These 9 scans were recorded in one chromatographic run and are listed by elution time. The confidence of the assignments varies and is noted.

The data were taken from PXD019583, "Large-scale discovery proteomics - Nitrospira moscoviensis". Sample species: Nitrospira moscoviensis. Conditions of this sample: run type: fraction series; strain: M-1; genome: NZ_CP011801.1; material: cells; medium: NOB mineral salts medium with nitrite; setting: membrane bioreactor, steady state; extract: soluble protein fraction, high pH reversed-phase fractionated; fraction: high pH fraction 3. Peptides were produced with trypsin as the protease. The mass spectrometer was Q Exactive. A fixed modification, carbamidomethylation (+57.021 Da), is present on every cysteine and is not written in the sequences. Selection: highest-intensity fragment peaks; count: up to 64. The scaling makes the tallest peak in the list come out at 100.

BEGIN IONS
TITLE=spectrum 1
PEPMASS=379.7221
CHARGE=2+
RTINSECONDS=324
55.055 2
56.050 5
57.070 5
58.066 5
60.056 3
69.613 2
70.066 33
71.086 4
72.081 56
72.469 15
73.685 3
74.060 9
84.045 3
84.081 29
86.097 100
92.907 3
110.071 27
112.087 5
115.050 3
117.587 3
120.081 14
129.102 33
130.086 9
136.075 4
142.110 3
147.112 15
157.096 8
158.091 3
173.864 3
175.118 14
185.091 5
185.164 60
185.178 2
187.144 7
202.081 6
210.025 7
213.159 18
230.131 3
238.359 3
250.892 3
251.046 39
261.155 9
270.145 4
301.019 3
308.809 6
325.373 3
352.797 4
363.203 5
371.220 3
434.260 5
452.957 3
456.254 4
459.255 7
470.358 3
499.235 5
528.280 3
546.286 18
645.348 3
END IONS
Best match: LVSPTNK
Est. probability: 0.98
Precursor mass error: -4.9 ppm; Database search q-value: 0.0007; From protein: succinate dehydrogenase (sdhA, A0A0K2GJI6)
Annotation:
147.112	y_1
261.155	y_2
459.255	y_4
230.131	y_4++
546.286	y_5
645.348	y_6
213.159	b_2
129.102	y_1-H2O
130.086	y_1-NH3
528.280	y_5-H2O
185.164	a_2
157.096	SP-CO internal
185.091	SP internal
70.066	imm. P
72.081	imm. V
74.060	imm. T
84.081	imm. K-NH3
86.097	imm. L/I

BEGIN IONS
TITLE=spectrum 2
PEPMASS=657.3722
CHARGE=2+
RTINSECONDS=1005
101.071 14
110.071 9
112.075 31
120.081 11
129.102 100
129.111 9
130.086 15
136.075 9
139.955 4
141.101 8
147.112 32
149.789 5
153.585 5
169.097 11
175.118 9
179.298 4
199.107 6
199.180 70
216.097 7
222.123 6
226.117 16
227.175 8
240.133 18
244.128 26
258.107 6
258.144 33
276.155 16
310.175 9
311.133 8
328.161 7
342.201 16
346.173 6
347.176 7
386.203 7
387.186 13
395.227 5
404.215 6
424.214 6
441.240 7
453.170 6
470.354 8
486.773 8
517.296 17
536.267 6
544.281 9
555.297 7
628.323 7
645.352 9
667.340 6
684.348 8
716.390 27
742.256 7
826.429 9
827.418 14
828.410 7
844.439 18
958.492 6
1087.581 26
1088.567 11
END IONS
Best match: LIDKQAQIQEK
Est. probability: 0.99
Precursor mass error: -4.0 ppm; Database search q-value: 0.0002; From protein: Energy-dependent translational throttle protein EttA (yjjK, A0A0K2GK24)
Annotation:
147.112	y_1
276.155	y_2
404.215	y_3
517.296	y_4
645.352	y_5
716.390	y_6
844.439	y_7
486.773	y_8++
1087.581	y_9
544.281	y_9++
227.175	b_2
342.201	b_3
129.102	y_1-H2O
130.086	y_1-NH3
258.144	y_2-H2O
386.203	y_3-H2O
387.186	y_3-NH3
628.323	y_5-NH3
826.429	y_7-H2O
827.418	y_7-NH3
199.180	a_2
244.128	DK internal
258.107	QE internal
328.161	QAQ internal
101.071	imm. Q

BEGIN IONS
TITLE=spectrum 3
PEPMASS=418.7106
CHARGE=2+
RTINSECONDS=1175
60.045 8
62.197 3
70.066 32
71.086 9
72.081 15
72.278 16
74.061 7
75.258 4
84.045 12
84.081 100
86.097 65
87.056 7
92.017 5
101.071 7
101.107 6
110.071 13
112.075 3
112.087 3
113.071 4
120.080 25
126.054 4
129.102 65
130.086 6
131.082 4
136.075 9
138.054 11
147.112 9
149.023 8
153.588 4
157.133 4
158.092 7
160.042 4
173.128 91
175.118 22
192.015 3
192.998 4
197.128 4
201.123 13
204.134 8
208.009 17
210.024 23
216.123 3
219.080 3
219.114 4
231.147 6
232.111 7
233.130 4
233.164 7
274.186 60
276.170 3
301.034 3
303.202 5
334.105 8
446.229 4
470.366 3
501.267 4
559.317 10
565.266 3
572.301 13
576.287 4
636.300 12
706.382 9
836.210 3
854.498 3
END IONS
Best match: SLADM[Oxidation]VGK
Est. probability: 0.99
Precursor mass error: -5.1 ppm; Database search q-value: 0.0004; From protein: 6-phosphogluconate dehydrogenase (Decarboxylating) (gnd, A0A0K2GAZ1)
Annotation:
147.112	y_1
204.134	y_2
303.202	y_3
565.266	y_5
636.300	y_6
201.123	b_2
129.102	y_1-H2O
130.086	y_1-NH3
501.267	y_5-CH4SO
572.301	y_6-CH4SO
60.045	a_1
173.128	a_2
334.105	ADM[Oxidation] internal
72.081	imm. V
84.081	imm. K-NH3
86.097	imm. L/I
101.107	imm. K

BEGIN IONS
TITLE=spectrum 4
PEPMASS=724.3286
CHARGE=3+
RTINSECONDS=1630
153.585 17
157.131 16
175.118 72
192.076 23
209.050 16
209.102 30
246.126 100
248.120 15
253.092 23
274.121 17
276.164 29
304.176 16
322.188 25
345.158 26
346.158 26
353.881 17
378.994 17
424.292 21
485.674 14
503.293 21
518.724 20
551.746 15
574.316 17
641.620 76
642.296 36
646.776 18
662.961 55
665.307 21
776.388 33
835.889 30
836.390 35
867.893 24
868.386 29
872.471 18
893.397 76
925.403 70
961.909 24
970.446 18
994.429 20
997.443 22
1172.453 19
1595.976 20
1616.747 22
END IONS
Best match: IAHDTERDYFM[Oxidation]SGEEAKR
Est. probability: 0.90
Precursor mass error: -5.0 ppm; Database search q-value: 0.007; From protein: ATP-dependent Clp protease proteolytic subunit (clpP, A0A0K2G6Z7)
Annotation:
175.118	y_1
503.293	y_4
776.388	y_7
867.893	y_14++
925.403	y_15++
662.961	y_16+++
322.188	b_3
835.889	y_14-CH4SO++
304.176	b_3-H2O
157.131	a_2
836.390	y_14-CH4SO++ iso1

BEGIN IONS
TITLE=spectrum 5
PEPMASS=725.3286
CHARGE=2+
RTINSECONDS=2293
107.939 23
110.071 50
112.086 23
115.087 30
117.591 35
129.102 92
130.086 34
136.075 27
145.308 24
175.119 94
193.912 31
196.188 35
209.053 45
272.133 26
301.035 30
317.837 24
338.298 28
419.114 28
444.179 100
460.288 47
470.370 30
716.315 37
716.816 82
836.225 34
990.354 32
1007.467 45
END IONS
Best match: RDGDWCAEVVSR
Est. probability: 0.90
Precursor mass error: -2.8 ppm; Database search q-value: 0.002; From protein: Putative Ferredoxin-NADP(+) reductase (NITMOv2_2087, A0A0K2GCC5)
Annotation:
175.119	y_1
460.288	y_4
272.133	b_2
444.179	b_4
990.354	b_8
716.315	prec-H2O++
716.816	prec-NH3++
112.086	imm. R-NH3

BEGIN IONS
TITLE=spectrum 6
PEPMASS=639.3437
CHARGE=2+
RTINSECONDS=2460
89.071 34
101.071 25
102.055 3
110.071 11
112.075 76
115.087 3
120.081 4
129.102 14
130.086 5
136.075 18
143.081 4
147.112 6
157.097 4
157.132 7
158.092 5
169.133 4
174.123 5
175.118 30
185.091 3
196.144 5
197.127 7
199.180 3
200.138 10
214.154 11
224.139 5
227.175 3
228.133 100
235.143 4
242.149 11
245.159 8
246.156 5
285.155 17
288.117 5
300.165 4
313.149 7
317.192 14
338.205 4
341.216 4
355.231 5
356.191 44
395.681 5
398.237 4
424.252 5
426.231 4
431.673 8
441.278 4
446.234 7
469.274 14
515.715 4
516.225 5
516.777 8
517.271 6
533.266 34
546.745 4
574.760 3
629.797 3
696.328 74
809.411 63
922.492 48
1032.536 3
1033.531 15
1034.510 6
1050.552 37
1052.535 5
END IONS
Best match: QVQDFEQKKK
Est. probability: 0.85
Other contenders: another sequence or form - 0.15
Precursor mass error: -3.7 ppm; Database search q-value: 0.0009; From protein: Putative Type IV pilus biogenesis protein PilN (NITMOv2_1243, A0A0K2G9M4)
Annotation:
147.112	y_1
922.492	y_7
1050.552	y_8
228.133	b_2
356.191	b_3
129.102	y_1-H2O
130.086	y_1-NH3
1032.536	y_8-H2O
1033.531	y_8-NH3
516.777	y_8-H2O++
517.271	y_8-NH3++
101.071	a_1
200.138	a_2
533.266	FEQK internal
102.055	imm. E
120.081	imm. F

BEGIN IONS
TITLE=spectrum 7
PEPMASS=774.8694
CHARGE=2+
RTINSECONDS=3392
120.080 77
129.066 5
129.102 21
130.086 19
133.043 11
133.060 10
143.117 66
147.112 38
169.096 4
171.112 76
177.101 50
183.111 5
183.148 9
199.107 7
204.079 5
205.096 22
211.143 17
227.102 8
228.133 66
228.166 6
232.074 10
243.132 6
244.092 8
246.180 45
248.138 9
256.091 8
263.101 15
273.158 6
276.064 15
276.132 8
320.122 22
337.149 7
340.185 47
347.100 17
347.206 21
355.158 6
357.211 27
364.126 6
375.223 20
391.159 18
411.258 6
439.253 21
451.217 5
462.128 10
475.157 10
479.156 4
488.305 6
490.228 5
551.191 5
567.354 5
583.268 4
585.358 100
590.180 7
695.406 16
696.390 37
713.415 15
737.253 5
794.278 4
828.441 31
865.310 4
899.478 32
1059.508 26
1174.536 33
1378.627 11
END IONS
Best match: VAGFDCADQPLEVK
Est. probability: 0.99
Precursor mass error: -3.1 ppm; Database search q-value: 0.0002; From protein: ABC-type transport system, ATPase component (NITMOv2_1175, A0A0K2G9F7)
Annotation:
147.112	y_1
246.180	y_2
375.223	y_3
488.305	y_4
585.358	y_5
713.415	y_6
828.441	y_7
899.478	y_8
1059.508	y_9
1378.627	y_12
171.112	b_2
228.133	b_3
490.228	b_5
129.102	y_1-H2O
130.086	y_1-NH3
357.211	y_3-H2O
695.406	y_6-H2O
696.390	y_6-NH3
143.117	a_2
129.066	AG internal
177.101	GF-CO internal
183.148	PL-CO internal
204.079	CA-CO internal
205.096	GF internal
211.143	PL internal
232.074	CA internal
243.132	LE internal
244.092	DQ internal
263.101	FD internal
276.064	DC internal
276.132	AGF internal
320.122	GFD internal
340.185	PLE internal
347.100	DCA internal
391.159	AGFD internal
439.253	PLEV internal
462.128	DCAD internal
475.157	CADQ internal
120.080	imm. F
133.043	imm. C(cam)

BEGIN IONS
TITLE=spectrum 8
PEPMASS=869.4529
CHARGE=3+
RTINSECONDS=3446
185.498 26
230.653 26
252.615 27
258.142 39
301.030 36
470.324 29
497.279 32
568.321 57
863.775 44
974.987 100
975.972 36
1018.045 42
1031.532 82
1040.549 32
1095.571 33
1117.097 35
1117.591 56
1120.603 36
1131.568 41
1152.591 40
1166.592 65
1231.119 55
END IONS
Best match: RGLPVTPGSPGEVRSEEEALQAAQK
Est. probability: 0.60
Other contenders: another sequence or form - 0.40
Annotation:
974.987	b_19++
1031.532	b_20++
1095.571	b_21++
1166.592	b_23++
258.142	y_2-NH3
1131.568	b_12-NH3
863.775	prec-NH3+++

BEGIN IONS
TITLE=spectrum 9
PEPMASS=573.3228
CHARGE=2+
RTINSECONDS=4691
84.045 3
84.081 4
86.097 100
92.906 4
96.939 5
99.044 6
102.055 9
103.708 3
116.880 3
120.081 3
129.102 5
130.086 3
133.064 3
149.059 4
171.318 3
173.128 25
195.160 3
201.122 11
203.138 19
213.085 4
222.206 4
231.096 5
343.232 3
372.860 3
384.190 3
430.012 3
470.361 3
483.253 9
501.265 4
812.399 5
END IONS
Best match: TVGSGVVTEILA
Est. probability: 0.90
Precursor mass error: -2.5 ppm; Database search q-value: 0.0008; From protein: Elongation factor Tu (tufB, A0A0K2G9S8)
Annotation:
203.138	y_2
201.122	b_2
501.265	b_6
384.190	b_5-H2O
483.253	b_6-H2O
812.399	b_9-H2O
173.128	a_2
213.085	TE-H2O internal
231.096	TE internal
84.045	imm. E-H2O
86.097	imm. L/I
102.055	imm. E